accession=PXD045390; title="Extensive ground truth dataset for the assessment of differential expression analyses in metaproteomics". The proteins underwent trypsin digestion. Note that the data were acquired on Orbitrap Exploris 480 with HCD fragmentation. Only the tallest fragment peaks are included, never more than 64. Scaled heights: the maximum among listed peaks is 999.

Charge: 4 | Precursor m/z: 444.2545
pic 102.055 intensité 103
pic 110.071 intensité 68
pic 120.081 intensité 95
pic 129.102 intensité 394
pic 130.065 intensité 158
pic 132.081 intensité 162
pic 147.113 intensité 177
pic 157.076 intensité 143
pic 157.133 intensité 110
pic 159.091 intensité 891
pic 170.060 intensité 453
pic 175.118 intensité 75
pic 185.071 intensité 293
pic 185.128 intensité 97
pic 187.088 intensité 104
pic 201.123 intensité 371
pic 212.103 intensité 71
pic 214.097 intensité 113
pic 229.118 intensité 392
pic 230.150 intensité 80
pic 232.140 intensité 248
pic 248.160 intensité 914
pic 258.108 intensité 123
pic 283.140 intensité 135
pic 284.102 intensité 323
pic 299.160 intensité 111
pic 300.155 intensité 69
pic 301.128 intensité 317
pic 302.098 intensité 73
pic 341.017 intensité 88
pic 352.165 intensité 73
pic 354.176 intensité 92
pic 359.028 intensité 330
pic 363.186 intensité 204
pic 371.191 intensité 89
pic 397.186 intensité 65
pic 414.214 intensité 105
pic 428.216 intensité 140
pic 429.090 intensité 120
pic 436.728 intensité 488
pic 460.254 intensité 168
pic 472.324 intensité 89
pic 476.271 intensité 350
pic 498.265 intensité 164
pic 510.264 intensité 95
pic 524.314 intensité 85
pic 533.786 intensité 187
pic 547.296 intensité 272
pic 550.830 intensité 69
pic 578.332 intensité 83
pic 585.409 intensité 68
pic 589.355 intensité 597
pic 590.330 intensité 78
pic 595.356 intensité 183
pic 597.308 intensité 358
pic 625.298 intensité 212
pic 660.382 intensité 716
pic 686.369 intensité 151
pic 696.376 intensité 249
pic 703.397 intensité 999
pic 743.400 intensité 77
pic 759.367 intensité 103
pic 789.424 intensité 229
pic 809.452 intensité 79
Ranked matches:
- LKPNAALAGEIVHLDGR	very strong
Modified residues: none
Chemical formula: C78H132N24O23
Monoisotopic mass: 1772.9897 Da
Mass error: -0.5 ppm
Intensity explained: 20%
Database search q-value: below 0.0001
Observed mass: 1772.989 Da
Order not shown by the fragments: L1-A5, G9-E10, L14-D15
Peak identities:
175.12 y1
232.14 y2
460.25 y4
597.31 y5
299.16 y5 2+
696.38 y6
809.45 y7
498.27 y9 2+
533.79 y10 2+
590.33 y11 2+
524.31 b5
595.36 b6
589.36 b12 2+
578.33 b6-NH3
102.06 imm E
110.07 imm H
Likely co-fragmented peptide: WNILDTK [z=2] - y1 147.11, y2 248.16, b2 301.13, y3 363.19, b3 414.21, y4 476.27, y6 703.40